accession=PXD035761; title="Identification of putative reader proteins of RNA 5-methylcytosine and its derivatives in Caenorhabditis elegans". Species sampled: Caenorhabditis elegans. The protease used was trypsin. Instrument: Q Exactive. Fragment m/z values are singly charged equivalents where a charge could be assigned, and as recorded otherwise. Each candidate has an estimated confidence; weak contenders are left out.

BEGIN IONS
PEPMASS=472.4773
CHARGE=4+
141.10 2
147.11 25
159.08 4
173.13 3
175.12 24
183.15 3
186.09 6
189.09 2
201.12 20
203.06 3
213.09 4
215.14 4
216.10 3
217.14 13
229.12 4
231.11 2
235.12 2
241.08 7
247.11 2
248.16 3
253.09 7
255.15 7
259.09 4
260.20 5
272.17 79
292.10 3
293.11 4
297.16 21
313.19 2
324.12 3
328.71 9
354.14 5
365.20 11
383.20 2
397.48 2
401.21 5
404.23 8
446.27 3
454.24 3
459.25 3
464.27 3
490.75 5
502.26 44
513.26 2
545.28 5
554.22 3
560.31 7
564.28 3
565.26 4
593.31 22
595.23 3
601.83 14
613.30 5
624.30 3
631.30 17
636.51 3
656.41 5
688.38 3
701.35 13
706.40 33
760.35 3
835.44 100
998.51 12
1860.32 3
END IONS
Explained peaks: 175.12 y1+, 272.17 y2+, 401.21 y3+, 502.26 y4+, 631.30 y5+, 760.35 y6+, 365.20 b3+, 464.27 b4+, 593.31 b5+, 297.16 b5++, 706.40 b6+, 835.44 b7+, 998.51 b8+, 564.28 b9++, 255.15 y2-NH3+, 383.20 y3-H2O+, 613.30 y5-H2O+, 688.38 b6-H2O+, 490.75 b8-H2O++, 201.12 internal-VE-CO, 229.12 internal-VE, 241.08 internal-EE-H2O, 259.09 internal-EE, 293.11 internal-EY
Best hit: RAHVEIEYEEETEPR
Certainty: 99%
Formula: C80H123N23O30
Precursor error: -0.3 ppm
Backbone bonds with an ion: 12 of 14
Protein: Protein MAK16 homolog (C16A3.6, Q18035)
Location: 304-318
Organism: Caenorhabditis elegans